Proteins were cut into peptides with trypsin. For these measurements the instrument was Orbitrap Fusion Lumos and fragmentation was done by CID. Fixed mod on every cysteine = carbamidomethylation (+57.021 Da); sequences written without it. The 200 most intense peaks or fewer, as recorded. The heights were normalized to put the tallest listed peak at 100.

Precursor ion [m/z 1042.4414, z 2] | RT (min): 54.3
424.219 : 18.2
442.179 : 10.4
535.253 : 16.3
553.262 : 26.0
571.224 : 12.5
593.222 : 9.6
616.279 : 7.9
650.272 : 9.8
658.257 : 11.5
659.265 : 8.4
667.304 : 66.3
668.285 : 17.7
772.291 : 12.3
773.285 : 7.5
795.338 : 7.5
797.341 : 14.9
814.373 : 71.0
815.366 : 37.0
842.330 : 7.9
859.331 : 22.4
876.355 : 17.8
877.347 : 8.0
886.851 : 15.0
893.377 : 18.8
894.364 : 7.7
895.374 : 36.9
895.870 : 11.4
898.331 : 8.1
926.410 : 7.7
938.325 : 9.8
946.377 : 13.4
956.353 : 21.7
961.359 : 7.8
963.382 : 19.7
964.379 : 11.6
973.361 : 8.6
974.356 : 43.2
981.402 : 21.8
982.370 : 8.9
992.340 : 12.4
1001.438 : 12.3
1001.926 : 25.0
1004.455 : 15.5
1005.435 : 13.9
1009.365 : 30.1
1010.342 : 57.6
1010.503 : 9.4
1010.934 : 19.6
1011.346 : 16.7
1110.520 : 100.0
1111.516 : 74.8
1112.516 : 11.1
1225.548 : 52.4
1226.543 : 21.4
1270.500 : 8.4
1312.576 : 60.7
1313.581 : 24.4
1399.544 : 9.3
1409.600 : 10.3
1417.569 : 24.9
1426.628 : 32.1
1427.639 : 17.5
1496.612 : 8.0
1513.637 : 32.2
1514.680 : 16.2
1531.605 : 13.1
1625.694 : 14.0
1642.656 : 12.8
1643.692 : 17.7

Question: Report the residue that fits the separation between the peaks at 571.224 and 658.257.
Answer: They sit 87.033 apart, and that matches serine (S) (residue mass 87.032).

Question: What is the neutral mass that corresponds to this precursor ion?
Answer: 2082.868 Da, obtained as 2 × (m/z − 1.00728).

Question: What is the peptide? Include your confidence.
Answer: FFM(ox)ESNSN(deam)APQFNENYK
Confidence: 85%
Runners-up: FFM(ox)ESNSN(deam)PAQFNENYK (prob. 10%)

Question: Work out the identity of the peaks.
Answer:
y3 424.219
y4 553.262
y5 667.304
y6 814.373
y9 1110.520
y10 1225.548
y11 1312.576
y12 1426.628
y13 1513.637
y15 2+ 895.374
b3 442.179
b4 571.224
b5 658.257
b6 772.291
b7 859.331
b8 974.356
b11 1270.500
b12 1417.569
b13 1531.605
y4-H2O 535.253
y5-NH3 650.272
y6-NH3 797.341
y12-NH3 1409.600
y13-NH3 1496.612
y14-NH3 1625.694
y15-NH3 2+ 886.851
b8-H2O 956.353
b12-H2O 1399.544
b14-H2O 1642.656
b5 isotope 659.265
y15 2+ isotope 895.870
y9 isotope 1111.516
y9 2nd isotope 1112.516
y10 isotope 1226.543
y11 isotope 1313.581
y12 isotope 1427.639